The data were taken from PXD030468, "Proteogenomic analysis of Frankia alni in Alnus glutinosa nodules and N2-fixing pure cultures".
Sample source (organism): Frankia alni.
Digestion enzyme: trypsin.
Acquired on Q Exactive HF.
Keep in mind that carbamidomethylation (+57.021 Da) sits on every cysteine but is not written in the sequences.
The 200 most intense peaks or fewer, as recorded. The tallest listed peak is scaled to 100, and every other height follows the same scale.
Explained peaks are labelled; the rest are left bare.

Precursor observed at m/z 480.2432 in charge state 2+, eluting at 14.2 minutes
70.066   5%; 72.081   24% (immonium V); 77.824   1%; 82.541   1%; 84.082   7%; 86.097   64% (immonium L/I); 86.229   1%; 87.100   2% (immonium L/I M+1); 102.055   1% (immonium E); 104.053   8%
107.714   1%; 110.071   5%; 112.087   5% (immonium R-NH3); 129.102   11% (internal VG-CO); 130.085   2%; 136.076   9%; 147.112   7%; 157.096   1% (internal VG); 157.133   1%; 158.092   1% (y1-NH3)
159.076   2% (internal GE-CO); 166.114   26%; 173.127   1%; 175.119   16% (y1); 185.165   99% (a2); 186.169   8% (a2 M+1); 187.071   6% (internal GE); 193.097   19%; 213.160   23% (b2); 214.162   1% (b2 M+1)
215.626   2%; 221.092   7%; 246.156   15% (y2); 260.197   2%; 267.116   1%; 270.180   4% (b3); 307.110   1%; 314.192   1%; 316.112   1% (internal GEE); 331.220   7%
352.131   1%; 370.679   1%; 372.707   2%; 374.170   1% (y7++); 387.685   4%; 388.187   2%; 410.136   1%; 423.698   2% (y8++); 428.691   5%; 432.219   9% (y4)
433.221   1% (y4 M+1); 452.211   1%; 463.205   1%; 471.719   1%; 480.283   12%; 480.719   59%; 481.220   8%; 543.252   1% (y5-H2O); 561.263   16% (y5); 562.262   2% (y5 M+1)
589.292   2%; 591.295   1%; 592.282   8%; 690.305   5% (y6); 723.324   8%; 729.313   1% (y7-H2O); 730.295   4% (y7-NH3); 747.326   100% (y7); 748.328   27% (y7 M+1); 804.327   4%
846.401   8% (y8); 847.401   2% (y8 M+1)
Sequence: LVGEEGEAR, probability 99%
Modified residues: none; Molecular formula: C39H66N12O16; Backbone bonds with an ion: 7 of 8; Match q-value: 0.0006; Source protein: Proline--tRNA ligase (proS, Q0RBM4); Protein positions: 424-432; Observed mass: 958.472 Da